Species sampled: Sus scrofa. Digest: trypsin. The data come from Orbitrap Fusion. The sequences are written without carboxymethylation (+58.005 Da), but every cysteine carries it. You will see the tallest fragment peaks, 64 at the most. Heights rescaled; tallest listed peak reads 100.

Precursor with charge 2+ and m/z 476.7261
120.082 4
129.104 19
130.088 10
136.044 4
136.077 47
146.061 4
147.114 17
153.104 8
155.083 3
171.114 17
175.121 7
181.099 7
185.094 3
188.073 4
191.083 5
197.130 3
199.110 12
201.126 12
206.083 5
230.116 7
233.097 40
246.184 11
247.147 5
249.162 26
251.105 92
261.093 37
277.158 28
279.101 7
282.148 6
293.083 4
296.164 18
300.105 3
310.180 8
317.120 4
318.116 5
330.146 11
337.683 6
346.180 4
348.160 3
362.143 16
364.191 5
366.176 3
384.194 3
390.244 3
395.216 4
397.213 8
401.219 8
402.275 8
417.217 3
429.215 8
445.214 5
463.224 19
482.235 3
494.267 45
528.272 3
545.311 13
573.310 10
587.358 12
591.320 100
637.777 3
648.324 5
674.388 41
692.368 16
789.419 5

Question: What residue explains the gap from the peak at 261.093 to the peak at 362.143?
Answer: Delta = 101.050; match: threonine (T) (residue mass 101.048).

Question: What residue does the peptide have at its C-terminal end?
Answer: K, that is, lysine.

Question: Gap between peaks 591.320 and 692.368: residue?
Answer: The difference is 101.048, which corresponds to threonine (T), residue mass 101.048.

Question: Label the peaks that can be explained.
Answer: y1 +K at 147.114, y2 +Y at 310.180, y3 +S at 397.213, y4 +P at 494.267, y5 +P at 591.320, y5++ at 296.164, y6 +T at 692.368, y7 +P at 789.419, y7++ at 395.216, b2 +M[+31.9898]P at 261.093, b3 +T at 362.143, y1-H2O at 129.104, y1-NH3 at 130.088, y5-H2O at 573.310, y6-H2O++ at 337.683, a1 at 136.044, a2 at 233.097, internal-PT-CO at 171.114, internal-PT-H2O at 181.099, internal-PS at 185.094, internal-PT at 199.110, internal-SY at 251.105, internal-PPS at 282.148, internal-PSY at 348.160, internal-PPSY at 445.214, Y immonium at 136.077

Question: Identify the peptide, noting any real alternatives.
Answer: {"M[+31.9898]PTPPSYK": "90%"}

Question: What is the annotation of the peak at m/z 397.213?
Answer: At m/z 397.213: y3, corresponding to the last 3 residues (SYK), charge 1+.

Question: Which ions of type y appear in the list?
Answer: y1, y2, y3, y4, y5, y6 and y7.